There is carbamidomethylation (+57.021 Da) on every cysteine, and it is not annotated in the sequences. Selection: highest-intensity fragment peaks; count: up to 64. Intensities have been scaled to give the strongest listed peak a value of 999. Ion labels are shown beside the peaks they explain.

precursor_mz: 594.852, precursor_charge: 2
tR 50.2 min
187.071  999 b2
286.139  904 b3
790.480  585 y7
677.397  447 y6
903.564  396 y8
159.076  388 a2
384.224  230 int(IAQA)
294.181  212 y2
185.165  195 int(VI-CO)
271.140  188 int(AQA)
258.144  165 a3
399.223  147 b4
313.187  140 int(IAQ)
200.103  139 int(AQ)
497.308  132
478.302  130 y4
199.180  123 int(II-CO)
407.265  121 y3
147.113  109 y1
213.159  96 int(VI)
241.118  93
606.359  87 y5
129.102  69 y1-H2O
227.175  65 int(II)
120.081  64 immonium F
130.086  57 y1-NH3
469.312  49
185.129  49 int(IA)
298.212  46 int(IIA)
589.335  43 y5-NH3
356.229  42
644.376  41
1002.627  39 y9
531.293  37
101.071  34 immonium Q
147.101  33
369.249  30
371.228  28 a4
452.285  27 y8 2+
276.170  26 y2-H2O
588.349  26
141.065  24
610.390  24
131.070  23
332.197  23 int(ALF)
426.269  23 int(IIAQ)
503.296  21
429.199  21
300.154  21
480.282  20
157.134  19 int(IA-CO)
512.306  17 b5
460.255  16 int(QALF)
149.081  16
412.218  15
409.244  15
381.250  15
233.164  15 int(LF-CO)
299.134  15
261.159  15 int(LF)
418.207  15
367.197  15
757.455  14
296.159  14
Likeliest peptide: DAVIIAQALFK 99%
Formula: C56H93N13O15
Theoretical neutral mass: 1187.6914 Da
Matched intensity: 89%
Backbone bonds with an ion: 9 of 10
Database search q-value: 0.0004

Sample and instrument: Proteins were digested with trypsin. Run on Q Exactive HF, fragmented with HCD.